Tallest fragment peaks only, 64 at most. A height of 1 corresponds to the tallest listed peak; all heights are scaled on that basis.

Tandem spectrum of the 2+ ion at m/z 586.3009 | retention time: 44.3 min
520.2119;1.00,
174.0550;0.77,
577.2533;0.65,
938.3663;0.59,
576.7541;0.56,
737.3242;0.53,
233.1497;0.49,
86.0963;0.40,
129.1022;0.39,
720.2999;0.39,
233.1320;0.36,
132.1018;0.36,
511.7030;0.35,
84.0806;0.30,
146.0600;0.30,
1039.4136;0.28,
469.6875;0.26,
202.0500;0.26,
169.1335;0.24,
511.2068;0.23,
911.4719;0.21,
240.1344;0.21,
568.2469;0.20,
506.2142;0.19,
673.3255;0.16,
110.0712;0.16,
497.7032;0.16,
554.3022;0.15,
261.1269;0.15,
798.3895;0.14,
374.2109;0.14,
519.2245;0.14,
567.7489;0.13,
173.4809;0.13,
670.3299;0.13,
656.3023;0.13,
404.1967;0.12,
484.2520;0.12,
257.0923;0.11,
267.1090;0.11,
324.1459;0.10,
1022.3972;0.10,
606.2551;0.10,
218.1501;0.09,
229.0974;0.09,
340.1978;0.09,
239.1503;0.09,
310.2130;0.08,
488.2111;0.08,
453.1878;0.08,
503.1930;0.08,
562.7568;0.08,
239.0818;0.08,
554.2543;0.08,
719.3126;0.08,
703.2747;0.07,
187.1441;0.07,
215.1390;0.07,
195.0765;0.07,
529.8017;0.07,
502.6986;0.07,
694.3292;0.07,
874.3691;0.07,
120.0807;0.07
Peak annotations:
m/z 84.0806: K-NH3 immonium
m/z 86.0963: L/I immonium
m/z 110.0712: H immonium
m/z 218.1501: y2
m/z 233.1320: a2
m/z 261.1269: b2
m/z 310.2130: b3-CH4SO
m/z 374.2109: b3
m/z 484.2520: y4
m/z 554.3022: parent-CH4SO++
m/z 670.3299: y5
m/z 798.3895: y6
m/z 911.4719: y7
Likeliest peptide: M(ox)LLQWHEKA (0.90)
Modifications: oxidation on M1
Theoretical neutral mass: 1170.5856 Da
Intensity explained: 18%
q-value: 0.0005
Measured neutral mass: 1170.587 Da

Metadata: The sample material stems from Homo sapiens. Sample details: run type: fraction series; strain: SK-N-MC expressing HLA-A*02:01; material: cells; health: Ewing sarcoma; treatment: interferon gamma; dose: 100 IU/mL; time: 24 h; extract: HLA class I peptides (bb7.2 immunoprecipitation); fraction: 1. The workflow contained no protease digestion step. Tandem mass spectra were obtained on Orbitrap Fusion by means of HCD fragmentation.